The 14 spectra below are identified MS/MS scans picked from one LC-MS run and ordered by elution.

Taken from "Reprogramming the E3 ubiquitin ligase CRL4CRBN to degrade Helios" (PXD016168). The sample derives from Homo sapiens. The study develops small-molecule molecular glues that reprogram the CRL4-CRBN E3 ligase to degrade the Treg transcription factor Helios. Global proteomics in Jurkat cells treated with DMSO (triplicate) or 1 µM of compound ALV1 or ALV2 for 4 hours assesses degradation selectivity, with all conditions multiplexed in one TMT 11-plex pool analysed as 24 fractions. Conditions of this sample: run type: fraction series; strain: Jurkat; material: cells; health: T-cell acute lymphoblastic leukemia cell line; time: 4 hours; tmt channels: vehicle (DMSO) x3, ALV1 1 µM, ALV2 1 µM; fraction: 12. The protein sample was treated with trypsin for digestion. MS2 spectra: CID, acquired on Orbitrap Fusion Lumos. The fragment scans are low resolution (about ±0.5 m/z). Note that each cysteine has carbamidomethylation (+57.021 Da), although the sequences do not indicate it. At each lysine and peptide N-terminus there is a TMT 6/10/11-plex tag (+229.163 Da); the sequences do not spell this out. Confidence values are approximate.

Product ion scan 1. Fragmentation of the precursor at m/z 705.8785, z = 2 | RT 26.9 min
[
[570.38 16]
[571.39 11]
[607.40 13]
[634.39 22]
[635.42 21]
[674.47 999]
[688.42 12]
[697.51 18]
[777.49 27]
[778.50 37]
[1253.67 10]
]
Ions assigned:
ion	m/z
y3+	607.40
y5+	777.49
b4+	634.39
Leading candidate: AAM[Oxidation]DAVCAK (90%)
Calculated monoisotopic mass: 1409.7413 Da; Cleavages seen: 2 of 8; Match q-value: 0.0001; Taxon: Homo sapiens

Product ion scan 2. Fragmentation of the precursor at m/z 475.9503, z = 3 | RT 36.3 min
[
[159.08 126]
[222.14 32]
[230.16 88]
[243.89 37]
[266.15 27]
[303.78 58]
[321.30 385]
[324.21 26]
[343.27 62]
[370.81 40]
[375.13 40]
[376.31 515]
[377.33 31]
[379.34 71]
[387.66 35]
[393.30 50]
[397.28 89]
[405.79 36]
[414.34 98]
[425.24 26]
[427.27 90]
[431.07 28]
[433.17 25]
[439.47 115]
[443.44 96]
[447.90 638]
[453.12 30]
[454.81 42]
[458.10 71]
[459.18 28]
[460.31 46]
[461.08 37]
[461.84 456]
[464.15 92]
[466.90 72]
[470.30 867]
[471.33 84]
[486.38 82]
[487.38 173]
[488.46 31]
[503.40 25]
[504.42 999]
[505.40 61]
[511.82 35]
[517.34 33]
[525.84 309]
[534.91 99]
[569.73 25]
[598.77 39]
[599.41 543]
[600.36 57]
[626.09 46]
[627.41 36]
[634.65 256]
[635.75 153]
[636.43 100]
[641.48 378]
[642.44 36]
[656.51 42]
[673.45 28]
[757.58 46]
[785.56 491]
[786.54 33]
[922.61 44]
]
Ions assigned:
ion	m/z
y1+	376.31
y2+	504.42
y3+	641.48
y3++	321.30
y4++	414.34
b1+	343.27
b3+	599.41
b4+	785.56
b4++	393.30
b5+	922.61
b5++	461.84
b6++	525.84
y2-H2O+	486.38
y2-NH3+	487.38
a2+	443.44
precursor-H2O+++	470.30
immonium W	159.08
y1+ M+1	377.33
y2-NH3+ M+1	488.46
y2+ M+1	505.40
b3+ M+1	600.36
y3+ M+1	642.44
b4+ M+1	786.54
Leading candidate: IQQWHQK (99%)
Calculated monoisotopic mass: 1424.8294 Da; Cleavages seen: 5 of 6; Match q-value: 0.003; Taxon: Homo sapiens

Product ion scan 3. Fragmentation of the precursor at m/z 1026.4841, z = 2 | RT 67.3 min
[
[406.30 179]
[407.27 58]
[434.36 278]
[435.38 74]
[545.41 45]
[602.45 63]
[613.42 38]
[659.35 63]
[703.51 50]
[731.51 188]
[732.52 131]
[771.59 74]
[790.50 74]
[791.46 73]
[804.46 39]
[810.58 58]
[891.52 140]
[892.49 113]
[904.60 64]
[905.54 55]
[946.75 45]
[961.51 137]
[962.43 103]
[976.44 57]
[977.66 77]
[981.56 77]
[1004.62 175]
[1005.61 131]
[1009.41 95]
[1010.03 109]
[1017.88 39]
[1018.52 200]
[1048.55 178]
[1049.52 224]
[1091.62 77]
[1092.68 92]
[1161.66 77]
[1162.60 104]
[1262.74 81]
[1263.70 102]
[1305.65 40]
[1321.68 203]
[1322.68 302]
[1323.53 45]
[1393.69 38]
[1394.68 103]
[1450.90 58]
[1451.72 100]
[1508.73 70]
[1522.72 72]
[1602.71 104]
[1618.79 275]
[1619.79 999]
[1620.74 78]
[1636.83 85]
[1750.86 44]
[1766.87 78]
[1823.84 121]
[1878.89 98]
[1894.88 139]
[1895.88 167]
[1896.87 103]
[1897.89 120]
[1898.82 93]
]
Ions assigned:
ion	m/z
y4+	545.41
y5+	659.35
y6+	790.50
y7+	904.60
y8+	961.51
y9+	1048.55
y10+	1161.66
y11+	1321.68
y14+	1618.79
b2+	434.36
b4+	602.45
b5+	731.51
b6+	891.52
b7+	1004.62
b8+	1091.62
b10+	1262.74
b11+	1393.69
a2+	406.30
a5+	703.51
b2+ M+1	435.38
y8+ M+1	962.43
b7+ M+1	1005.61
Leading candidate: GFPAECISGNMNQNQR (99%)
Calculated monoisotopic mass: 2050.9516 Da; Cleavages seen: 10 of 15; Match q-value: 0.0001; Taxon: Homo sapiens

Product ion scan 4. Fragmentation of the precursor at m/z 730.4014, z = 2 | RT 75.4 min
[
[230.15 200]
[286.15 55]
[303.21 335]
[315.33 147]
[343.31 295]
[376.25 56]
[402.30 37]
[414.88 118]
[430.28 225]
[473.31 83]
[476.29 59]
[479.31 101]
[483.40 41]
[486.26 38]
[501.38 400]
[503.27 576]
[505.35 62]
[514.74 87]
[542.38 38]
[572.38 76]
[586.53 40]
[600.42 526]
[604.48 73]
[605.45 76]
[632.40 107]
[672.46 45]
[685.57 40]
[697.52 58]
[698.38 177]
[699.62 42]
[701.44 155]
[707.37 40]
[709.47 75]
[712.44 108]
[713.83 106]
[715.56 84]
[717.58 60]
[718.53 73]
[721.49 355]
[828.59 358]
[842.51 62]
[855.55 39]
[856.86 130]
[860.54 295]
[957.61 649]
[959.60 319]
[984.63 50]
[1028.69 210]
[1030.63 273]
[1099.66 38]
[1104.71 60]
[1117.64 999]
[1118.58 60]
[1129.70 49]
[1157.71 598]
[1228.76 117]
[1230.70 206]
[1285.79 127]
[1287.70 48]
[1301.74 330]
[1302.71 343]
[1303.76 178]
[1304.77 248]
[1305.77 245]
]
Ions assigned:
ion	m/z
y3+	303.21
y5+	503.27
y6+	632.40
y8+	860.54
y9+	959.60
y10+	1030.63
y11+	1117.64
b1+	343.31
b2+	430.28
b3+	501.38
b4+	600.42
b6+	828.59
b7+	957.61
b8+	1028.69
b9+	1157.71
b10+	1228.76
b11+	1285.79
y3-NH3+	286.15
y5-NH3+	486.26
y8-H2O+	842.51
y11-H2O+	1099.66
b3-H2O+	483.40
b5-NH3+	712.44
a1+	315.33
a2+	402.30
a3+	473.31
a4+	572.38
a5+	701.44
a9+	1129.70
precursor-H2O++	721.49
y11+ M+1	1118.58
Leading candidate: LSAVEVEAEAGR (99%)
Calculated monoisotopic mass: 1458.7881 Da; Cleavages seen: 10 of 11; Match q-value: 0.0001; Taxon: Homo sapiens

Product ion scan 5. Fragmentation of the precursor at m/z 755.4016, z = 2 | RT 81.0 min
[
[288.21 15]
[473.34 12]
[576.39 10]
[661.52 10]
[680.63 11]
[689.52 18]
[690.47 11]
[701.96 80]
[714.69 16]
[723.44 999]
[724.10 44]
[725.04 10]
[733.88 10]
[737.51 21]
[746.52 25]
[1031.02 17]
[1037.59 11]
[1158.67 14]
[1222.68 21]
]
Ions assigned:
ion	m/z
b3+	576.39
b4+	689.52
b8+	1222.68
precursor-H2O++	746.52
b4+ M+1	690.47
Leading candidate: AFQIM[Oxidation]QEELR (90%)
Calculated monoisotopic mass: 1508.7860 Da; Cleavages seen: 3 of 9; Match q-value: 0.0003; Taxon: Homo sapiens

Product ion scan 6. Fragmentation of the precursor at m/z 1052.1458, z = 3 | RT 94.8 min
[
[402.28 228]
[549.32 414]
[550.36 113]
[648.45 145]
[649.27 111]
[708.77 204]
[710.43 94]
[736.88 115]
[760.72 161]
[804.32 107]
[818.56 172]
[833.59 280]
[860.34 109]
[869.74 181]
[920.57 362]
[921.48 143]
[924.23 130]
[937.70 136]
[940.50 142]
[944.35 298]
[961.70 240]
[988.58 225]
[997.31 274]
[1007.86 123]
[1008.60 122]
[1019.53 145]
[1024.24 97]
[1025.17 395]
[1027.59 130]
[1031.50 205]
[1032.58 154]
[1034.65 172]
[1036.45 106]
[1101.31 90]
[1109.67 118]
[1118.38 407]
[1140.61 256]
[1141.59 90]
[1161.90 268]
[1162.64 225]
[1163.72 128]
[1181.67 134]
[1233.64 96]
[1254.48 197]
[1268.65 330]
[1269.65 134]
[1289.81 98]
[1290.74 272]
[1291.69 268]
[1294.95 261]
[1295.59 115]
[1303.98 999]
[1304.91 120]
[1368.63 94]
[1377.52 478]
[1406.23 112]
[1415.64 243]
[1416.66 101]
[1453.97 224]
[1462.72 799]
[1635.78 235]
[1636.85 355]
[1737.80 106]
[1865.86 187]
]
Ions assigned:
ion	m/z
y4+	402.28
y5+	549.32
y6+	648.45
y8+	833.59
y9+	920.57
y11+	1162.64
y12+	1233.64
y13+	1290.74
y15++	760.72
y18++	944.35
y22++	1181.67
b6+	940.50
b7+	1027.59
b8+	1140.61
b10+	1415.64
b11++	736.88
b12+	1635.78
b12++	818.56
b15++	961.70
b16++	997.31
b18++	1118.38
b19++	1161.90
b22++	1303.98
b23++	1377.52
b9+ or y24++	1268.65
y5+ M+1	550.36
y9+ M+1	921.48
b8+ M+1	1141.59
y11+ M+1	1163.72
y13+ M+1	1291.69
b10+ M+1	1416.66
Leading candidate: CDNSSM[Oxidation]SLQM[Oxidation]GYTQGANQSGQVFGLGR (99%)
Calculated monoisotopic mass: 3153.4117 Da; Cleavages seen: 16 of 26; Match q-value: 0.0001; Taxon: Homo sapiens

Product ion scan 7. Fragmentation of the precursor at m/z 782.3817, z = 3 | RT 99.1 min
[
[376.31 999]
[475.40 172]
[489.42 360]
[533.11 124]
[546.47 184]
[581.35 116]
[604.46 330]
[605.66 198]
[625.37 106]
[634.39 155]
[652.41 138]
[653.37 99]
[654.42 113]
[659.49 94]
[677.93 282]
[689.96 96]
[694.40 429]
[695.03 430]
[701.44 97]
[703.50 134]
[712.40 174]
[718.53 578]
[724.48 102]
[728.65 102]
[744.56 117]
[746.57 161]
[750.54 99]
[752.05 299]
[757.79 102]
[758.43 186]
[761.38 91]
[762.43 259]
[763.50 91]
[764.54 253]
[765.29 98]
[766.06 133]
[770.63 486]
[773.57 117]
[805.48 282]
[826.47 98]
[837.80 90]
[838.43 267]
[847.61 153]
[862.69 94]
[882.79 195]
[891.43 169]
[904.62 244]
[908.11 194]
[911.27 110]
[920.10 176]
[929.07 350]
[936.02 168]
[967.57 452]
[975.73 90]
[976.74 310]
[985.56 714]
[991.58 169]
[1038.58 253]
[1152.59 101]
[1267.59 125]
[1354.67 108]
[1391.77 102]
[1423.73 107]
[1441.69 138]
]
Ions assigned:
ion	m/z
y1+	376.31
y2+	489.42
y3+	604.46
y4+	718.53
y5+	904.62
y6+	991.58
y9++	654.42
y10++	689.96
y13++	826.47
b4+	694.40
b6+	838.43
b7+	967.57
b8+	1038.58
b9+	1152.59
b10+	1267.59
b10++	634.39
b11+	1354.67
b11++	677.93
b12+	1441.69
b15++	929.07
b16++	985.56
y4-NH3+	701.44
b10-H2O++	625.37
b12-H2O+	1423.73
b12-H2O++	712.40
b13-H2O++	805.48
b14-H2O++	862.69
b16-H2O++ or y16++	976.74
Leading candidate: YDSVSGEANDSSWNDIK (99%)
Calculated monoisotopic mass: 2344.1225 Da; Cleavages seen: 12 of 16; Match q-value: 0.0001; Taxon: Homo sapiens

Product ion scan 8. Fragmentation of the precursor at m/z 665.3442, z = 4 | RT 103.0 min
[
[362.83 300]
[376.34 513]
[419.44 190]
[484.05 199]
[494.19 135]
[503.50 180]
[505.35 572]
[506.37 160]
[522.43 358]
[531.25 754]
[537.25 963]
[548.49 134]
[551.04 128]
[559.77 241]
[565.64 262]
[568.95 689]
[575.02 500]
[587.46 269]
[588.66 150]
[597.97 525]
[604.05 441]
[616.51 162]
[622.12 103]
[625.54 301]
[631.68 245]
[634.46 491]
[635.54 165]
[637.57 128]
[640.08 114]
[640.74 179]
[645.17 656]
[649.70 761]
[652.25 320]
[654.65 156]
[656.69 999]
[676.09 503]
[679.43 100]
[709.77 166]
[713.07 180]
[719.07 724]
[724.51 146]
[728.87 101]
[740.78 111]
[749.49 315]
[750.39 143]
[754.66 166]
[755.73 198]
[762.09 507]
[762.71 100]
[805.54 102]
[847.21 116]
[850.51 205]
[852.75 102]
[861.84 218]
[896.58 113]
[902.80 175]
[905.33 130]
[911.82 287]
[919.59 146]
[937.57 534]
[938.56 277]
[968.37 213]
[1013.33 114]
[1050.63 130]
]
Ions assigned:
ion	m/z
y1+	376.34
y2+	505.35
y3+	634.46
y4+	749.49
y5+	850.51
y6+	937.57
y7+	1050.63
y9++	645.17
y12++	847.21
y13++	911.82
y14++	968.37
b3+	587.46
b4+	724.51
b4++	362.83
b5++	419.44
b6++	484.05
b7++	548.49
b8++	622.12
b10++	754.66
b11+++	537.25
b12++	861.84
b12+++	575.02
b13++	905.33
b13+++	604.05
b15++	1013.33
b15+++	676.09
b16+++	719.07
b17+++	762.09
y2+ M+1	506.37
y3+ M+1	635.54
y4+ M+1	750.39
y6+ M+1	938.56
Leading candidate: LLMHLEEM[Oxidation]QHTISTDEEK (99%)
Calculated monoisotopic mass: 2657.3446 Da; Cleavages seen: 15 of 17; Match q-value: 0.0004; Taxon: Homo sapiens

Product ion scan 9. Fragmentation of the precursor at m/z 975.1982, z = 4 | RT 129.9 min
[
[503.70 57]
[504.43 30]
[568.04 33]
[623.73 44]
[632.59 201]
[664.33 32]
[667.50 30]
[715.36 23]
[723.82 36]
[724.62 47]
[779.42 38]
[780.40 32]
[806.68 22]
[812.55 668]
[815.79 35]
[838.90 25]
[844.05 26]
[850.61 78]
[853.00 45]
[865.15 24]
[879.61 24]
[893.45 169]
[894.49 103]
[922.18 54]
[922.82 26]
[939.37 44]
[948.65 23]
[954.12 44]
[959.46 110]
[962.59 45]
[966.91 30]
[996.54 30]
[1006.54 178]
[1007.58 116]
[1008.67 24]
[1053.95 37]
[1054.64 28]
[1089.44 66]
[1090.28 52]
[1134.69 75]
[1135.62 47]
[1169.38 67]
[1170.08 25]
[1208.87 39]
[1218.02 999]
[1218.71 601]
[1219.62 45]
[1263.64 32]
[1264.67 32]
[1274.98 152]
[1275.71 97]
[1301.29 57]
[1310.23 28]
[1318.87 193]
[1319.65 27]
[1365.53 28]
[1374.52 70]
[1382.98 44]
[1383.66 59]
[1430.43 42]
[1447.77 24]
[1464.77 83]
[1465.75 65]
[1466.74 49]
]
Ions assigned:
ion	m/z
y17++	865.15
y23++	1218.02
y23+++	812.55
y24++	1274.98
b4+	664.33
b5+	779.42
b7+	893.45
b8+	1006.54
b9+	1134.69
b10+	1263.64
b10++	632.59
b12+	1464.77
b7+ M+1	894.49
b8+ M+1	1007.58
b9+ M+1	1135.62
b10+ M+1	1264.67
b12+ M+1	1465.75
Leading candidate: SMSEDGGLQESNPCADDFVSASTADVSHTNLGTIR (90%)
Calculated monoisotopic mass: 3896.7632 Da; Cleavages seen: 9 of 34; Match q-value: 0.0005; Taxon: Homo sapiens

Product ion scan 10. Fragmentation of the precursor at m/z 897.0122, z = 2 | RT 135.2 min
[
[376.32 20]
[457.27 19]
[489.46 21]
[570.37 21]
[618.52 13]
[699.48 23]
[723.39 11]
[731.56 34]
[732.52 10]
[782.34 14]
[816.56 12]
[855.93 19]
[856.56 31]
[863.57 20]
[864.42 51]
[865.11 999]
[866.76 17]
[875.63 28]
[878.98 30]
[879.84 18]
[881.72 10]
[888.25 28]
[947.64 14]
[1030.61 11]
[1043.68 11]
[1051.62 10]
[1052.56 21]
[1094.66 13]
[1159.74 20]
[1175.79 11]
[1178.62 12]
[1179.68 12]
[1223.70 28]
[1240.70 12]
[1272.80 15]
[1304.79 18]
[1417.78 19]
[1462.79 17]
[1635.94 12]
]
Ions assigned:
ion	m/z
y1+	376.32
y2+	489.46
y4+	731.56
y8+	1223.70
b3+	570.37
b4+	699.48
b10+	1417.78
precursor-H2O++	888.25
y4+ M+1	732.52
Leading candidate: NLIEM[Oxidation]SELEIK (90%)
Calculated monoisotopic mass: 1792.0058 Da; Cleavages seen: 5 of 10; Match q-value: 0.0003; Taxon: Homo sapiens

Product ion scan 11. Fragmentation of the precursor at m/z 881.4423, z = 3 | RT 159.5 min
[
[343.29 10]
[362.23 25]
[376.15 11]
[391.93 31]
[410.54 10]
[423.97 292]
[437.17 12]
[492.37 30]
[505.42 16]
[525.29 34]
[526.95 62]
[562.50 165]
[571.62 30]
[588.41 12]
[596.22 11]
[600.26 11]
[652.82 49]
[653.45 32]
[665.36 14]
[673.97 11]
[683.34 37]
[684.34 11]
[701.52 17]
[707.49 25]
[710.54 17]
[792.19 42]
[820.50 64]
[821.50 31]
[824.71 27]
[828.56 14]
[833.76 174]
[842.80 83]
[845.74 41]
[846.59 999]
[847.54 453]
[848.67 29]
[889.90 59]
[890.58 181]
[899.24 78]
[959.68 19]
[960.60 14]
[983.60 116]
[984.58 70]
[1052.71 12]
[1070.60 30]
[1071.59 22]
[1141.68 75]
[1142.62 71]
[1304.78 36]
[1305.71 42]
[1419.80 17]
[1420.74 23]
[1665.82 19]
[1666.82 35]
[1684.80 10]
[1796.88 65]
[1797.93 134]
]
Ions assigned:
ion	m/z
y2+	505.42
y5+	846.59
y5++	423.97
y6+	959.68
b5+	707.49
b6+	820.50
b7+	983.60
b7++	492.37
b8+	1070.60
b9+	1141.68
b9++	571.62
b10+	1304.78
b10++	652.82
b11+	1419.80
b12++	792.19
b13++	842.80
b14+	1796.88
b14++	899.24
b9-H2O++	562.50
b13-H2O++	833.76
y5+ M+1	847.54
y6+ M+1	960.60
b7+ M+1	984.58
b8+ M+1	1071.59
Leading candidate: AAGYDLYSAYDYTIPPM[Oxidation]EK (99%)
Calculated monoisotopic mass: 2641.3028 Da; Cleavages seen: 11 of 18; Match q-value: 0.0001; Taxon: Homo sapiens

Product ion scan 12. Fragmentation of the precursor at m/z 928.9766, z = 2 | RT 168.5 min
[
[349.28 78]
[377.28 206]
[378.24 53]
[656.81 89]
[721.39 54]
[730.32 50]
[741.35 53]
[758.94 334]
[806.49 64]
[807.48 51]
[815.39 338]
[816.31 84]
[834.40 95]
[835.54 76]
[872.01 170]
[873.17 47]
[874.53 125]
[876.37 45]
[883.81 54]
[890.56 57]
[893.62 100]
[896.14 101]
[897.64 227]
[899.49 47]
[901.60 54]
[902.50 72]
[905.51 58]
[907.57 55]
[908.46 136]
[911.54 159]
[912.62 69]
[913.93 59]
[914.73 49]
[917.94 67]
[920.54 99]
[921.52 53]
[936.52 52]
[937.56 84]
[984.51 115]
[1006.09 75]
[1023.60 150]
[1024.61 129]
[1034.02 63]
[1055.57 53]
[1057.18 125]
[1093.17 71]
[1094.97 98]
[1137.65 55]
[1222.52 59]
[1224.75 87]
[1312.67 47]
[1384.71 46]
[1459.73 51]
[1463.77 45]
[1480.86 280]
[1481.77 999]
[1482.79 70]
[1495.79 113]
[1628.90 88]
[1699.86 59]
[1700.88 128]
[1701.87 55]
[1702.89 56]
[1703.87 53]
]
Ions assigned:
ion	m/z
y8+	936.52
y9+	1023.60
y13+	1480.86
b1+	377.28
b4+	721.39
b5+	834.40
y13-NH3+	1463.77
a1+	349.28
a5+	806.49
a6+	893.62
a8+	1137.65
a9+	1224.75
b1+ M+1	378.24
Leading candidate: FPCSISPFSIESTR (90%)
Calculated monoisotopic mass: 1855.9341 Da; Cleavages seen: 4 of 13; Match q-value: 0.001; Taxon: Homo sapiens

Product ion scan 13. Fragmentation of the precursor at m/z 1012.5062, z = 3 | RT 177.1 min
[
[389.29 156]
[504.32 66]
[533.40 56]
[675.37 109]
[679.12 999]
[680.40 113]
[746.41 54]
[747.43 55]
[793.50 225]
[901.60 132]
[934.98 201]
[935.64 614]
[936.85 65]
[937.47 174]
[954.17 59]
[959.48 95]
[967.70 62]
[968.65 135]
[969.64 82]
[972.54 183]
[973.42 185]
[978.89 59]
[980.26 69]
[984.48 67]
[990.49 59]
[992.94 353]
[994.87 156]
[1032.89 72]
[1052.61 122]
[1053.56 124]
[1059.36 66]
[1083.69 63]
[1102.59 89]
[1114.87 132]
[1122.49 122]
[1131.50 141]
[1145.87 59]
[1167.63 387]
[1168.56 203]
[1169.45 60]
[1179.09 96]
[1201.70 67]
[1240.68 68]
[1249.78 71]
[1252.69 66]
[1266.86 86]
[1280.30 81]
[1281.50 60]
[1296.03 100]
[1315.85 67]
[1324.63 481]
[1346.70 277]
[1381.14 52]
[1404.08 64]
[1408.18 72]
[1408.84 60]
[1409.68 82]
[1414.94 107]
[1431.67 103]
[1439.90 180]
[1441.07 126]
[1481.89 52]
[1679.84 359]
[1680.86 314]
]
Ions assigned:
ion	m/z
y3+	389.29
y4+	504.32
y6+	746.41
y8+	972.54
y11++	679.12
y16++	934.98
y17++	992.94
y20++	1122.49
y23++	1296.03
b3+	533.40
b4+	680.40
b5+	793.50
b7+	937.47
b8+	1052.61
b9+	1167.63
b14+	1679.84
b19++	1145.87
b21++	1266.86
b22++	1324.63
b24++	1431.67
y9-H2O+	1083.69
y10-NH3+	1240.68
b9+ M+1	1168.56
b14+ M+1	1680.86
Leading candidate: DTSFLGSDDIGNIDVREPELEDLTR (99%)
Calculated monoisotopic mass: 3034.4934 Da; Cleavages seen: 13 of 24; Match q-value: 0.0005; Taxon: Homo sapiens

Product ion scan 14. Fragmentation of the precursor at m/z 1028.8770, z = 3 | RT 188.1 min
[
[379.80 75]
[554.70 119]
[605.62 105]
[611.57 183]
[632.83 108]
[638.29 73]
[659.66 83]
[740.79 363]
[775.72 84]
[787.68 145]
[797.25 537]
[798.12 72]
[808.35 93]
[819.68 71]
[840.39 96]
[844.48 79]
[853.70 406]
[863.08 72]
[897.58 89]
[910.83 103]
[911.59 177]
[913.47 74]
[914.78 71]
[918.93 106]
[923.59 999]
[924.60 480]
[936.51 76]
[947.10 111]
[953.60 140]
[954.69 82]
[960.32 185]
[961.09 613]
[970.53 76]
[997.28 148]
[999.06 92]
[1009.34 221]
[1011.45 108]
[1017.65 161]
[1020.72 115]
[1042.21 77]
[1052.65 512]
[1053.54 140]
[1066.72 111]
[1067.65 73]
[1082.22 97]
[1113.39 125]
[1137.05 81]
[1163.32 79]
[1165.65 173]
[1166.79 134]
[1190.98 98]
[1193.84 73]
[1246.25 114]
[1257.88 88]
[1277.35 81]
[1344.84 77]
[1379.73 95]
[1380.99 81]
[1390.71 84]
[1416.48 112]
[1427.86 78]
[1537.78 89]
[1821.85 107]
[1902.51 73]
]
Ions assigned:
ion	m/z
y6+	923.59
y7+	1052.65
y8+	1165.65
y9++	632.83
y10+	1379.73
b3+	605.62
b8++	611.57
b10++	740.79
b11++	797.25
b12++	853.70
b13++	910.83
b12-H2O++	844.48
a8+	1193.84
y6+ M+1	924.60
y8+ M+1	1166.79
Leading candidate: EVM[Oxidation]FLNELEEILDVIEPSEFSK (90%)
Calculated monoisotopic mass: 3083.6030 Da; Cleavages seen: 9 of 21; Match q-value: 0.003; Taxon: Homo sapiens